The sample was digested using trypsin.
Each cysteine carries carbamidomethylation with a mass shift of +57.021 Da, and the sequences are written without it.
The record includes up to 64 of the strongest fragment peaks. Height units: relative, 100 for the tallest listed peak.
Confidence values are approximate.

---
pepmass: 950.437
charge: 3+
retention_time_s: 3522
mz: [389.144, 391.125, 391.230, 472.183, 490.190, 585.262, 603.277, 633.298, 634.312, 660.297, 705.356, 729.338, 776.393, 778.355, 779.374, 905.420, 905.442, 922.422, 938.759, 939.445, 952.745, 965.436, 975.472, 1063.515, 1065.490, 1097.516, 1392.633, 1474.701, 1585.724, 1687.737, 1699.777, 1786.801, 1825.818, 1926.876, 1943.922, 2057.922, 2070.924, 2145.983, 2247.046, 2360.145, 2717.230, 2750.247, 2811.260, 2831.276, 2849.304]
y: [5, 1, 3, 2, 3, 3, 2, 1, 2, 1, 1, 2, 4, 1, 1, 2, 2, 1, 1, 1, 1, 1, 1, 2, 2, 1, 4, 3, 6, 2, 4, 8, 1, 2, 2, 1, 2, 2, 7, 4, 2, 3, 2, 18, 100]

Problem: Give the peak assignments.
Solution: 2849.304 = prec; 1786.801 = b15; 2247.046 = y20; 1585.724 = b13; 389.144 = b3; 2360.145 = y21; 776.393 = y7; 1699.777 = b14; 1392.633 = y13; 2750.247 = y24; 585.262 = b5-H2O; 391.230 = y3; 490.190 = b4; 729.338 = b12^2+; 603.277 = b5; 1926.876 = b17-H2O; 1063.515 = y10; 472.183 = b4-H2O; 1943.922 = y17; 905.442 = y8; 1825.818 = b16-H2O; 922.422 = b16^2+; 391.125 = CET internal; 660.297 = b6; 705.356 = y6; 778.355 = y14^2+

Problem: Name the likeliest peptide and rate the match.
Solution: {"VCETIGMDKIFYQNSGTEANEAMIK": "confident, 99%"}